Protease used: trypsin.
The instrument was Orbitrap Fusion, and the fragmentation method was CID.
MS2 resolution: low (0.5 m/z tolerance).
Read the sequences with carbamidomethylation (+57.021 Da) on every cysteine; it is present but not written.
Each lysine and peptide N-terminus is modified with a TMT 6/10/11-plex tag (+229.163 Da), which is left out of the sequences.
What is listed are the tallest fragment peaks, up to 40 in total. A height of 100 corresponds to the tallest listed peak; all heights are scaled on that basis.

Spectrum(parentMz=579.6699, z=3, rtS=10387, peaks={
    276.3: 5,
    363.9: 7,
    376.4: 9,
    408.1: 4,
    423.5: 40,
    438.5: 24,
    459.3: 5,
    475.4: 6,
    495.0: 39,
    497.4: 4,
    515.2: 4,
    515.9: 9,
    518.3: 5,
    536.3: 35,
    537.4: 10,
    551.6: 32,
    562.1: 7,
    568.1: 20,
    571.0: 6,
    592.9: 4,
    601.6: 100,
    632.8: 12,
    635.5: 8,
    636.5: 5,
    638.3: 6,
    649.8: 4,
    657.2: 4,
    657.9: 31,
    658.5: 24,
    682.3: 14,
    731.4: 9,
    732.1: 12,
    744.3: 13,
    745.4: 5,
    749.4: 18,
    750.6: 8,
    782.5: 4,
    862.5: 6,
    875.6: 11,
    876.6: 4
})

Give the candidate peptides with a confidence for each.
1) ATLTQMLNVIFTR | 0.99

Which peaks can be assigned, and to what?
[(276.3, "y2"), (536.3, "y4"), (635.5, "y5"), (749.4, "y6"), (862.5, "y7"), (515.2, "b3"), (744.3, "b5"), (875.6, "b6"), (438.5, "b6++"), (495.0, "b7++"), (551.6, "b8++"), (601.6, "b9++"), (657.9, "b10++"), (518.3, "y4-H2O"), (731.4, "b11++ or y6-H2O"), (537.4, "y4 isotope"), (636.5, "y5 isotope"), (745.4, "b5 isotope"), (876.6, "b6 isotope")]

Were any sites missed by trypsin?
No missed cleavages.

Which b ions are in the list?
b3, b5, b6, b7, b8, b9 and b10.

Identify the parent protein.
Brefeldin A-inhibited guanine nucleotide-exchange protein 2 (ARFGEF2, Q9Y6D5), residues 184 to 196.